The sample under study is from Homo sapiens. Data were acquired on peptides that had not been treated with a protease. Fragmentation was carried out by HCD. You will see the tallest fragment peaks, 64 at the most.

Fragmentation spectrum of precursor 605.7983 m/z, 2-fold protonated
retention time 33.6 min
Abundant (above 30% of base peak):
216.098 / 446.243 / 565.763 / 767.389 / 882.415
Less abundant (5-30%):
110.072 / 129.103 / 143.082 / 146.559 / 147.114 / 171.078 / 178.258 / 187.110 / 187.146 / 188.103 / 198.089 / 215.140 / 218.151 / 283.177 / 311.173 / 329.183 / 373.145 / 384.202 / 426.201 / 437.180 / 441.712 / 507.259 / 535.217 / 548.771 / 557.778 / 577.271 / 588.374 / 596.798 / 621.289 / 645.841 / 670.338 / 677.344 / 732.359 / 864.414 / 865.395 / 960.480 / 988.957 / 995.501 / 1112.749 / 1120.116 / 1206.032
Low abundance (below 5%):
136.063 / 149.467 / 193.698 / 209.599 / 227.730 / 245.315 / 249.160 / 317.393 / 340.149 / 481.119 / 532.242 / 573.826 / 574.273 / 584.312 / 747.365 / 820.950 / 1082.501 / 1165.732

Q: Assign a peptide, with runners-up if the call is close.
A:
1) NTIDPSHPMAK: almost certain

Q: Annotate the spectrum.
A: 110.072 is Imm-H | 129.103 is y1-H2O | 147.114 is y1 | 187.146 is TI-CO internal | 188.103 is a2 | 198.089 is b2-H2O | 215.140 is TI internal | 216.098 is b2 | 218.151 is y2 | 311.173 is b3-H2O | 329.183 is b3 | 384.202 is y7²⁺ | 426.201 is b4-H2O | 437.180 is DPSH internal | 441.712 is y8²⁺ | 446.243 is y4 | 548.771 is y10²⁺ | 596.798 is p-H2O²⁺ | 670.338 is y6 | 767.389 is y7 | 864.414 is y8-H2O | 865.395 is y8-NH3 | 882.415 is y8 | 995.501 is y9

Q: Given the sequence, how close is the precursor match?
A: Against the calculated m/z of 605.7979, the error is +0.7 ppm.